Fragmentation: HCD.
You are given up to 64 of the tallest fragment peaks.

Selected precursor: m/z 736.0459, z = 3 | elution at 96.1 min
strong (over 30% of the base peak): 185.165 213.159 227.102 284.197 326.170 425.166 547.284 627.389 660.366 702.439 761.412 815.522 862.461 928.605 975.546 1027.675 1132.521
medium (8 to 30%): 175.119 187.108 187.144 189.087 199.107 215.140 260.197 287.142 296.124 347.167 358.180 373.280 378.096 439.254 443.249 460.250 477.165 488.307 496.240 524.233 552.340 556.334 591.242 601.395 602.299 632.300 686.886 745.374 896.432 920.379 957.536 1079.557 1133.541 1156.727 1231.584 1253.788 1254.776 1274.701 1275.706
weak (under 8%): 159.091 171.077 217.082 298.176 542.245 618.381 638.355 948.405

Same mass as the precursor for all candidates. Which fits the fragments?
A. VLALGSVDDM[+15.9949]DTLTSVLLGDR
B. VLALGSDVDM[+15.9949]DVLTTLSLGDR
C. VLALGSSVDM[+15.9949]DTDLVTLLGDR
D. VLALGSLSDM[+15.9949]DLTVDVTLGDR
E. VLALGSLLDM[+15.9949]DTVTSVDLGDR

Option B. Ion types: b and y; matched: 6 for A, 12 for B, 5 for C, 6 for D and 5 for E.

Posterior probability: 0.99
Marked peaks:
| m/z | ion |
|---|---|
| 862.46 | y8 |
| 975.55 | y9 |
| 547.28 | y5 |
| 761.41 | y7 |
| 213.16 | b2 |
| 284.20 | b3 |
| 185.17 | a2 |
| 1132.52 | b11 |
| 660.37 | y6 |
| 175.12 | y1 |
| 347.17 | y3 |
| 1231.58 | b12 |
| 460.25 | y4 |
| 378.10 | internal DM[+15.9949]D |
| 957.54 | y9-H2O |
| 477.17 | internal DVDM[+15.9949] |
| 896.43 | y17-H2O²⁺ |
| 638.36 | b7-H2O |